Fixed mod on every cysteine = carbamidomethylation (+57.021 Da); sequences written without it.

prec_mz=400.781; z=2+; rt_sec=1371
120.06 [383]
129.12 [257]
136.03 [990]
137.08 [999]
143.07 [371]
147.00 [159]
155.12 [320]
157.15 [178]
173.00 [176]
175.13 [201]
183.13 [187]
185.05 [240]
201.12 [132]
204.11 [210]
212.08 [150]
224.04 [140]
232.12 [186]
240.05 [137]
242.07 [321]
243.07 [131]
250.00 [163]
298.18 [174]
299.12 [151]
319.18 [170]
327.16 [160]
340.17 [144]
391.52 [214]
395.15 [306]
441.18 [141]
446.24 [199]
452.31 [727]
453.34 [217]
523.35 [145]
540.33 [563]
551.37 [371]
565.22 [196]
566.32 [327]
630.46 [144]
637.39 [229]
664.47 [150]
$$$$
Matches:
- K[Label:13C(6)15N(2)]LVPLSK[Label:13C(6)15N(2)], 99%
Modified residues: a heavy SILAC label on K1 and a heavy SILAC label on K7 | Chemical formula: C25[13C]12H69N5[15N]4O9 | Matched intensity: 32% | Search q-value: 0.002 | Protein match: Protein MAK16 homolog (MAK16, Q9BXY0) | Protein positions: 133-139 | Neutral mass: 799.547 Da
Peaks accounted for: 137.08: y1-18, 452.31: y4, 551.37: y5, 242.07: y2, 155.12: y1, 453.34: y4+i, 446.24: b4, 232.12: b2-18, 664.47: y6

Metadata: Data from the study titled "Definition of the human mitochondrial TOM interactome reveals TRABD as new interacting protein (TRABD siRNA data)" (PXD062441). This one is from Homo sapiens. Sample details: strain: HEK293 Flp-In T-REx; material: whole cell lysate; medium: SILAC DMEM high glucose with 10% dialyzed FBS; time: 72 h after siRNA transfection; silac mix: TRABD siRNA versus non-targeting siRNA. Cleaved with trypsin. These are HCD spectra acquired on Orbitrap Ascend. Fragment tolerance: 0.5 m/z.